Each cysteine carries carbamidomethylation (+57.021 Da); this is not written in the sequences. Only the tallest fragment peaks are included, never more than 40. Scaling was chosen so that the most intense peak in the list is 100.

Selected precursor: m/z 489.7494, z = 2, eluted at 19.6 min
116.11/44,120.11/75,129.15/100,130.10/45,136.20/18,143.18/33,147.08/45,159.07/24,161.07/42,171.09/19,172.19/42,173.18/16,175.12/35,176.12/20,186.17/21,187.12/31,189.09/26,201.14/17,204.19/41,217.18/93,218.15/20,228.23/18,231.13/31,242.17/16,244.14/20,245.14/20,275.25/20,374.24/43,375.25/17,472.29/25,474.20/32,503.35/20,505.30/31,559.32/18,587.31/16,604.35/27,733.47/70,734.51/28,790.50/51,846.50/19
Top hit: STGEVMGIGK
Assignment confidence: 0.99
PTMs: none | Elemental formula: C40H71N11O15S | Calculated monoisotopic mass: 977.4852 Da | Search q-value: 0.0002
Peaks accounted for: 129.15 = y1-H2O; 147.08 = y1; 161.07 = a2; 171.09 = b2-H2O; 186.17 = y2-H2O; 189.09 = b2; 204.19 = y2; 228.23 = b3-H2O; 374.24 = y4; 474.20 = b5; 505.30 = y5; 587.31 = y6-NH3 or b6-H2O; 604.35 = y6; 733.47 = y7; 734.51 = y7 iso1; 790.50 = y8

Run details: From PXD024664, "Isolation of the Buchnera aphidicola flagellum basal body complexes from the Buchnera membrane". Sampled organism(s): Buchnera aphidicola str. APS (Acyrthosiphon pisum). Sample conditions: strain: APS (symbiont of Acyrthosiphon pisum); material: Buchnera cells isolated from pea aphids; host: Acyrthosiphon pisum line LSR1, 4th instar. For digestion, trypsin was used. For these measurements the instrument was Orbitrap Fusion. Fragments were measured at unit resolution, so match them within 0.5 m/z.